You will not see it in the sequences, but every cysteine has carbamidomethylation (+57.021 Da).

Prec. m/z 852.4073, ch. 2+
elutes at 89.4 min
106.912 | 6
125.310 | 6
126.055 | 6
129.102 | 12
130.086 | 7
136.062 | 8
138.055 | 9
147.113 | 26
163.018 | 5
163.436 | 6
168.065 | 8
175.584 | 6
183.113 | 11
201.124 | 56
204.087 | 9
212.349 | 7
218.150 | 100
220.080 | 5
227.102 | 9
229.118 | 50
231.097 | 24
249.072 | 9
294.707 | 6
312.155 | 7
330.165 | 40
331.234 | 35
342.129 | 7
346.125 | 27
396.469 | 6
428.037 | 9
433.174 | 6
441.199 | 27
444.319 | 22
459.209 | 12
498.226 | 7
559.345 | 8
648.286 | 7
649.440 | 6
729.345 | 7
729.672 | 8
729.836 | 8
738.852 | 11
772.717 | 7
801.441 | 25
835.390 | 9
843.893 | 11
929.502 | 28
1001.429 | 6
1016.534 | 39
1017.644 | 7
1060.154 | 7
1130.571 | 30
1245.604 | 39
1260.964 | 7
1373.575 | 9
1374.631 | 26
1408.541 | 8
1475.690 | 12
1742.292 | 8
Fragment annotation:
y1+ 147.113
y2+ 218.150
y3+ 331.234
y4+ 444.319
y5+ 559.345
y7+ 801.441
y8+ 929.502
y9+ 1016.534
y10+ 1130.571
y11+ 1245.604
y12+ 1374.631
y13+ 1475.690
b2+ 229.118
b3+ 330.165
b4+ 459.209
b12+ 1373.575
y1-H2O+ 129.102
y1-NH3+ 130.086
y13-H2O++ 729.345
y13-NH3++ 729.836
b3-H2O+ 312.155
b4-H2O+ 441.199
a2+ 201.124
precursor-NH3++ 843.893
int TE 231.097
int TED 346.125
Candidates:
1. N(+0.98)LTEDNSQNQDLIAK	almost certain
PTMs: deamidation on N1
Molecular formula: C69H114N20O30
Theoretical neutral mass: 1702.8010 Da
Explained intensity: 74%
Bond coverage: 12 of 14
Taxon: Homo sapiens
Precursor neutral mass: 1702.800 Da
Order not fixed by the main ion series: N1-L2, N9-Q10

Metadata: Source species: Homo sapiens. Recorded for this sample: material: cells; strain: 143B.TK- and its rho0 derivative (mixed); method: SILAC labelling, Q Exactive; silac mix: rho0 cells versus parental 143B.TK- cells. Digestion was done with trypsin. The technique used to fragment the peptides was HCD.